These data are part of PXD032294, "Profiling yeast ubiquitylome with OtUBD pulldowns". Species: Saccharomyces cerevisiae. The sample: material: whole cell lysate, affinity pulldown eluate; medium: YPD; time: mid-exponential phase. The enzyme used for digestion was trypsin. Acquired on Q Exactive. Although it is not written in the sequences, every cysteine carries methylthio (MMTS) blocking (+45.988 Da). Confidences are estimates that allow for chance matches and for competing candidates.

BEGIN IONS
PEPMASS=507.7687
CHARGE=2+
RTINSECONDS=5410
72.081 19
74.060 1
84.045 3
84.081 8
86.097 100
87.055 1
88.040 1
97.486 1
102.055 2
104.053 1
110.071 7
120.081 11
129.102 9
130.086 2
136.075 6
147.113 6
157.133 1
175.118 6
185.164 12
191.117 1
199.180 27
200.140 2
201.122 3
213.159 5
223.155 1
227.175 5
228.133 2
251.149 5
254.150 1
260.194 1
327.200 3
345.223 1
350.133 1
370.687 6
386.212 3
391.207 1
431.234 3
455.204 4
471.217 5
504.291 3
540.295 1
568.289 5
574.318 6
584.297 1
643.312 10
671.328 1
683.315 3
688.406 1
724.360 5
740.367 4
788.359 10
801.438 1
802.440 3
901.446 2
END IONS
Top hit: IIGM[+15.9949]LHLDS (fairly high, 95%)
Mods: oxidation on M4 | Calculated mass: 1013.5216 Da | Precursor mass error: +1.3 ppm | Matched intensity: 53% | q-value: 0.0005 | Order not shown by the fragments: G3-M4, H6-S9
Annotation:
86.097  imm(L/I)
199.180  a2
788.359  y7
110.071  imm(H)
724.360  y7-CH4SO
227.175  b2
471.217  y4
251.149  internal-LH
455.204  internal-GM[+15.9949]LH
431.234  b4
901.446  y8
104.053  imm(M)
223.155  internal-LH-CO
584.297  y5
88.040  y1-H2O